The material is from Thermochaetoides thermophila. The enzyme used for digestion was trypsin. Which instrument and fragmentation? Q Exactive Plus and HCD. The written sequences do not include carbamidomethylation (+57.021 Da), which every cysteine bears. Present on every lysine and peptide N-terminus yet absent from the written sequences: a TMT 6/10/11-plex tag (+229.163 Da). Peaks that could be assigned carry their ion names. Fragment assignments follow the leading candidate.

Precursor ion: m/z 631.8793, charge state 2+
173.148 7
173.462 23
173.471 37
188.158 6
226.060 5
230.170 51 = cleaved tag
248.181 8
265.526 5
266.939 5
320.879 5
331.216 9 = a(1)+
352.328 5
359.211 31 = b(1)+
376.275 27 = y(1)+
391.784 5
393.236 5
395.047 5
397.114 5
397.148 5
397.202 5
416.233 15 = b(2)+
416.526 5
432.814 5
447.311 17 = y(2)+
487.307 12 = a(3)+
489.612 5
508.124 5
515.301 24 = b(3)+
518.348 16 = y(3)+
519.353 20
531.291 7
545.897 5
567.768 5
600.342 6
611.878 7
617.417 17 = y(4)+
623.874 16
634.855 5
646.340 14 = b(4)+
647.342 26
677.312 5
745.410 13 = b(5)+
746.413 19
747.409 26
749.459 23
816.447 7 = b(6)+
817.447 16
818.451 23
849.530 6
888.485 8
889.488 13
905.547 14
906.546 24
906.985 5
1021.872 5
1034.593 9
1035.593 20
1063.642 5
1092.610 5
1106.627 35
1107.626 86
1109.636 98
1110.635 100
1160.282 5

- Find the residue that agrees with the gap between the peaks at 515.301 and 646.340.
  The gap comes to 131.039. The residue that fits is methionine (M), residue mass 131.040.

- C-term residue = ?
  Lysine, i.e. K.

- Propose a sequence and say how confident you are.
  EGVMVAAK [99%]

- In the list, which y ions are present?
  y1, y2, y3 and y4.

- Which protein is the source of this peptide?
  40S ribosomal protein s10-like protein (CTHT_0002610, G0RZD8, Chaetomium thermophilum), residues 18 to 25.

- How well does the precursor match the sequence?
  The error is -2.3 ppm relative to the theoretical m/z of 631.8808.

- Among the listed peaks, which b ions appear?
  b1, b2, b3, b4, b5 and b6.